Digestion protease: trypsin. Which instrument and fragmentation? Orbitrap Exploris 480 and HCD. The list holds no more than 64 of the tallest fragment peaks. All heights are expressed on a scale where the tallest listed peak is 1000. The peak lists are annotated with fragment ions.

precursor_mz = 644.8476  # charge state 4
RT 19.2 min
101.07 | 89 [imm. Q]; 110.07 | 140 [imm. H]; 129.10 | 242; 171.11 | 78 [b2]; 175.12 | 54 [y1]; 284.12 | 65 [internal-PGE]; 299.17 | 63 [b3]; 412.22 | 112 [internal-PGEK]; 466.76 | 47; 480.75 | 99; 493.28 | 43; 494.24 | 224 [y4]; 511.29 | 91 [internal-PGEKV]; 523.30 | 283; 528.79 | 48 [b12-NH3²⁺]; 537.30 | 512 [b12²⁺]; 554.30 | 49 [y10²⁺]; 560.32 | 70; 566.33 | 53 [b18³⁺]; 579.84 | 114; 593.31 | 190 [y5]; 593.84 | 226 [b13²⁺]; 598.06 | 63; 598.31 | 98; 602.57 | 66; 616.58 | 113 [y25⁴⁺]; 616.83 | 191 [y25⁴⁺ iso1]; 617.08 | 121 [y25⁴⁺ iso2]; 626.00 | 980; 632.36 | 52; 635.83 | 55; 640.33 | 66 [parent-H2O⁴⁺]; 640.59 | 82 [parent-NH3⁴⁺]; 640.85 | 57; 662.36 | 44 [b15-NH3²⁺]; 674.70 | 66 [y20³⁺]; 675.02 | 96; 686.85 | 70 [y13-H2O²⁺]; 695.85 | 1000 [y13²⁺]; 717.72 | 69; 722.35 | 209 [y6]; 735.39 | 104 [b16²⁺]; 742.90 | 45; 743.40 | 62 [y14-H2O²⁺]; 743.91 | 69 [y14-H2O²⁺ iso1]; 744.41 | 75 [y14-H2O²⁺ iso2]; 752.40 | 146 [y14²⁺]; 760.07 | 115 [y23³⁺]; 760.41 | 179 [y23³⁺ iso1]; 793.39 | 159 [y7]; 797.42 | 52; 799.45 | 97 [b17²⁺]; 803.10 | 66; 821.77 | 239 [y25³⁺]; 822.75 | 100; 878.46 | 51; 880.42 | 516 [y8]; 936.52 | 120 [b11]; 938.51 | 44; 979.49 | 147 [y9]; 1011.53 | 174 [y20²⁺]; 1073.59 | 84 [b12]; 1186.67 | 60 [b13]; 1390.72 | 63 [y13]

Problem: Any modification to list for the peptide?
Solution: None to report.

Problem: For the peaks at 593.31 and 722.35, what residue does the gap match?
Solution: The gap equals 129.04 and corresponds to glutamate (E), which has a residue mass of 129.04.

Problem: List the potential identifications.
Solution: IGQGAKPGIGGHLPGEKVSAEVSMTR, 0.99